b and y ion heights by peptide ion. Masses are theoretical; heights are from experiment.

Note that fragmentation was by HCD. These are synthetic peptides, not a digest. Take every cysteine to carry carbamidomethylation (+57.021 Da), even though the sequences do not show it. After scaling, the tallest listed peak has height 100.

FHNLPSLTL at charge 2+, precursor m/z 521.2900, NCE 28
132.10	38	y1
233.15	100	y2
285.13	22	b2
346.23	2	y3
348.68	5	b6(2+)
399.18	17	b3
405.22	4	b7(2+)
455.74	28	b8(2+)
512.26	55	b4
530.32	12	y5
609.31	4	b5
696.35	32	b6
809.43	67	b7
910.48	22	b8

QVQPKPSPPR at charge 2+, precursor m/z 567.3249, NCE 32
175.12	5	y1
228.13	20	b2
356.19	14	b3
369.22	4	y3
389.73	9	y7(2+)
503.30	3	y9(2+)
553.31	50	y5
681.40	7	y6
778.46	100	y7
906.52	24	y8

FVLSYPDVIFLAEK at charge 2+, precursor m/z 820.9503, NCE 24
147.11	1	y1
247.14	45	b2
276.16	2	y2
347.19	4	y3
360.23	12	b3
447.26	9	b4
460.28	4	y4
516.29	7	y9(2+)
597.82	9	y10(2+)
607.34	4	y5
610.32	7	b5
697.88	8	y12(2+)
720.43	4	y6
819.50	3	y7
921.47	1	b8
934.52	3	y8
1031.58	100	y9
1034.56	1	b9
1181.62	1	b10
1194.64	22	y10
1281.67	35	y11
1394.76	24	y12